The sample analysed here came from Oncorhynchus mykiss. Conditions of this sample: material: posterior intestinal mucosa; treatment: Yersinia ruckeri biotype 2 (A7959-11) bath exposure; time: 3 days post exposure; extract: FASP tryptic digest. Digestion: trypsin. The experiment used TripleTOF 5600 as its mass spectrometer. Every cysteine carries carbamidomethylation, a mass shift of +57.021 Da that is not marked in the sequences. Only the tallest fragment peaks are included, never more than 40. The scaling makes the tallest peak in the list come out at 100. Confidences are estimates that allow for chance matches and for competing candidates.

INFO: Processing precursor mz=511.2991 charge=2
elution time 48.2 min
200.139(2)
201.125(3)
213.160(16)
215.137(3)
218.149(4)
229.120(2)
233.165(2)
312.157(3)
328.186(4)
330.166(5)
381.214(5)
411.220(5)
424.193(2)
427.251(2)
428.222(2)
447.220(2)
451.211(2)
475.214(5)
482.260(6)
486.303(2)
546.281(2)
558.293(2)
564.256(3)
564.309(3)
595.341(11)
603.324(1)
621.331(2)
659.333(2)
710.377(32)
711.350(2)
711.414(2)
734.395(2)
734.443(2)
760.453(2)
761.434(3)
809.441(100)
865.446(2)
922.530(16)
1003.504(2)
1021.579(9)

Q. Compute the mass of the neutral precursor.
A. The value is 1020.584 Da, the product of (m/z − 1.00728) and 2.

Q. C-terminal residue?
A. K, lysine.

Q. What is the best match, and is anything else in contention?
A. VLVDITYAK
Reliability: very strong
Other candidates: nothing close

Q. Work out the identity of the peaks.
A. [(200.139, "y_2-H2O"), (201.125, "y_2-NH3"), (213.160, "b_2"), (215.137, "internal IT"), (218.149, "y_2"), (229.120, "internal DI"), (312.157, "internal DIT-H2O"), (328.186, "internal LVD"), (330.166, "internal DIT"), (381.214, "y_3"), (427.251, "b_4"), (482.260, "y_4"), (595.341, "y_5"), (710.377, "y_6"), (809.441, "y_7"), (922.530, "y_8")]

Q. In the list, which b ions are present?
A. b2 and b4.